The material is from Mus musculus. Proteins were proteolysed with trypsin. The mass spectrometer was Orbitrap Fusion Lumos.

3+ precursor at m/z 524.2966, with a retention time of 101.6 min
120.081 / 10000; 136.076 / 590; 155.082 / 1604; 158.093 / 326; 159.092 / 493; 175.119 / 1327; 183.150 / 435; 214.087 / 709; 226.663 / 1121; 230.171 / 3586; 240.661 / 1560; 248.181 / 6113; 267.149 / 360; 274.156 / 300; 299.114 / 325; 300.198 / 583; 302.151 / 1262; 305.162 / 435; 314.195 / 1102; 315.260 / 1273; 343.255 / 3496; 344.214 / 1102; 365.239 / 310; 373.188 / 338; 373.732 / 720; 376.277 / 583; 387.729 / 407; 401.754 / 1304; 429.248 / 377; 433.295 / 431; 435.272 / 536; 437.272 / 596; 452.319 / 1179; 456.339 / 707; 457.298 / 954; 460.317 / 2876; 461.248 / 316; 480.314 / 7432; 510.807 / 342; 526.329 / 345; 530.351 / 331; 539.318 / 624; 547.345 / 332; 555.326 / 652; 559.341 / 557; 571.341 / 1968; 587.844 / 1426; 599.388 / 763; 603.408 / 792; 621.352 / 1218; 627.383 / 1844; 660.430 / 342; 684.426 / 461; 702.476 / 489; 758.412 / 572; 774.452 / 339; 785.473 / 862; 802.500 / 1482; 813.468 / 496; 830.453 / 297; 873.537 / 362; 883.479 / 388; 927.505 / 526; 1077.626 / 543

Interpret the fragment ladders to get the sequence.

Neutral mass 1569.868 Da (precursor m/z 524.2966, 3+).

y series, C-terminal residue first, counted from water plus a proton (19.018):
y1 175.119: +156.101 = R
y3 435.272: +260.153 = a gap that may be F + L/I (this step gives no order)
y4 621.352: +186.080 = W
y5 758.412: +137.060 = H
From the last y ion up to MH+: 812.46 = a gap, left open

b ladder as read from the N-terminus, with a proton (1.007) as the base:
b1 344.214: +343.207 = N with the terminal +229.16
b2 457.298: +113.084 = L/I
b3 571.341: +114.043 = N
b4 684.426: +113.085 = L/I
b5 813.468: +129.042 = E

Reading, N- to C-terminus: [TMT6plex]-NLNLEHW(260.153 Da)R (unresolved stretches are given as masses). L stands for leucine or isoleucine, which have the same mass.

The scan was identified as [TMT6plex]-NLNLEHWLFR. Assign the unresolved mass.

260.153 Da is LF, whose residues add up to 260.152.
Its calculated mass is 1569.862 Da, and the precursor gives 1569.868.

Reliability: confident
Assignments:
175.119	y1
435.272	y3
621.352	y4
758.412	y5
344.214	b1
457.298	b2
571.341	b3
684.426	b4
813.468	b5
158.093	y1-NH3
305.162	y2-NH3
785.473	a5
120.081	imm(F)
159.092	imm(W)
230.171	whole tag